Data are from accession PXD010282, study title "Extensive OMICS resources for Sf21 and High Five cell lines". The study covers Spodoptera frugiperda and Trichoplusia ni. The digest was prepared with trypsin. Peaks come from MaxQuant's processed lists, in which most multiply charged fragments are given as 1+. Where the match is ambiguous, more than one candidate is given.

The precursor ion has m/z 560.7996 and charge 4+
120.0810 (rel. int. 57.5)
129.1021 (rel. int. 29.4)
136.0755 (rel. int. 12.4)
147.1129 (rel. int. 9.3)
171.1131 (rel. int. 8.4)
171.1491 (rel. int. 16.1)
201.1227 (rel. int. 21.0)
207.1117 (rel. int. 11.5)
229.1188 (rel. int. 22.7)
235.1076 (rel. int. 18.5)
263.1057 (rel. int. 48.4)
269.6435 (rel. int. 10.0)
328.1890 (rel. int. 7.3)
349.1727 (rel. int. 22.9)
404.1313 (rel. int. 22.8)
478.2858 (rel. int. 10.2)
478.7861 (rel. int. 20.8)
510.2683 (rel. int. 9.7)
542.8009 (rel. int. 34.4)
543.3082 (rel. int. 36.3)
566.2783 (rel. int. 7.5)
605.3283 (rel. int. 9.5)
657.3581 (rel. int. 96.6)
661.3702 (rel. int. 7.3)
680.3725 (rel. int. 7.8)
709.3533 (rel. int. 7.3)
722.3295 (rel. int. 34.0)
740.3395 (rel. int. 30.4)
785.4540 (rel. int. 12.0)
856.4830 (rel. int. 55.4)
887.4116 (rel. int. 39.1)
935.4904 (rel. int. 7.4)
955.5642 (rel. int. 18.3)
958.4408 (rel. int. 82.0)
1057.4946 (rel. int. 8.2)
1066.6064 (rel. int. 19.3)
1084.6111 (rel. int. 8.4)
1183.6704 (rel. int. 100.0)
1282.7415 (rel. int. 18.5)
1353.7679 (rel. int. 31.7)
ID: M[Oxidation]AHPISSFAVVEVAKPNIGEK
ID confidence: confident
Modifications: oxidation on M1 | Chemical formula: C100H162N26O30S | Calculated monoisotopic mass: 2239.1671 Da | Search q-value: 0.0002 | Order not fixed by the main ion series: M1-I5, P16-E20
Peak assignments: 147.1129 = y1 | 657.3581 = y6 | 785.4540 = y7 | 856.4830 = y8 | 955.5642 = y9 | 478.2858 = y9^2 | 1084.6111 = y10 | 542.8009 = y10^2 | 1183.6704 = y11 | 1282.7415 = y12 | 1353.7679 = y13 | 566.2783 = b5 | 740.3395 = b7 | 887.4116 = b8 | 958.4408 = b9 | 1057.4946 = b10 | 129.1021 = y1-H2O | 1066.6064 = y10-H2O | 722.3295 = b7-H2O | 171.1131 = internal AV | 201.1227 = internal IS | 207.1117 = internal SF-CO | 229.1188 = internal VE | 235.1076 = internal SF | 328.1890 = internal VVE | 120.0810 = imm(F)